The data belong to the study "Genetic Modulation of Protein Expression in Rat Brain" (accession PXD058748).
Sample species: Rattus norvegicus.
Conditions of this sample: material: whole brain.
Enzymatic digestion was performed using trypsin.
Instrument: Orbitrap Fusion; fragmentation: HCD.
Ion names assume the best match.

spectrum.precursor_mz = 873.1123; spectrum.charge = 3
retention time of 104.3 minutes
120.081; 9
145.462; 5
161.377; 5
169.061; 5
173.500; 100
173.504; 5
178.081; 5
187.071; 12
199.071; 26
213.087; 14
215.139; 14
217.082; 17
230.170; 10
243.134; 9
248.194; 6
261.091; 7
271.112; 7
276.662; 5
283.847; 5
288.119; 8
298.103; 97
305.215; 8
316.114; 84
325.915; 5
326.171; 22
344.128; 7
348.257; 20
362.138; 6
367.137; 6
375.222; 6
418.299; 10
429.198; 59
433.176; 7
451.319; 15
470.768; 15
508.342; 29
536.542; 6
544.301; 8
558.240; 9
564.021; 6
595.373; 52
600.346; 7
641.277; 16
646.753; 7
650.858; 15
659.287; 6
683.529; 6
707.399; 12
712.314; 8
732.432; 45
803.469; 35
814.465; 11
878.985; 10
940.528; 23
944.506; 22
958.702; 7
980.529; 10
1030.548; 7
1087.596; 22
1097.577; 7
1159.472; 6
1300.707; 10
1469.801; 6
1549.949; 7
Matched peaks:
y1: 451.319
y2: 508.342
y3: 595.373
y4: 732.432
y5: 803.469
y6: 940.528
y6++: 470.768
y7: 1087.596
y7++: 544.301
y9: 1300.707
y9++: 650.858
y10++: 707.399
y12++: 814.465
y13++: 878.985
y14++: 944.506
y16++: 1030.548
b2: 187.071
b3: 316.114
b4: 429.198
b5: 558.240
b6: 659.287
b2-H2O: 169.061
b3-H2O: 298.103
b6-H2O: 641.277
b7-H2O: 712.314
a3: 288.119
internal-SE-H2O: 199.071
internal-TL: 215.139
internal-SE: 217.082
internal-EL: 243.134
internal-ME: 261.091
internal-MET-H2O: 344.128
internal-MET: 362.138
internal-ETAM: 433.176
immonium F: 120.081
tag ion: 305.215
Proposed sequence: [Acetyl]-GSELETAMETLINVFHAHSGK[TMTpro] (0.99)
Modified residues: acetylation on the N-terminus and a TMTpro tag on K21 | Molecular formula: C108[13C]7H182N28[15N]2O37S | Error: -1.1 ppm | Intensity explained: 71% | Organism: Rattus norvegicus | Order taken from the database: G1-S2, T10-L11, N13-V14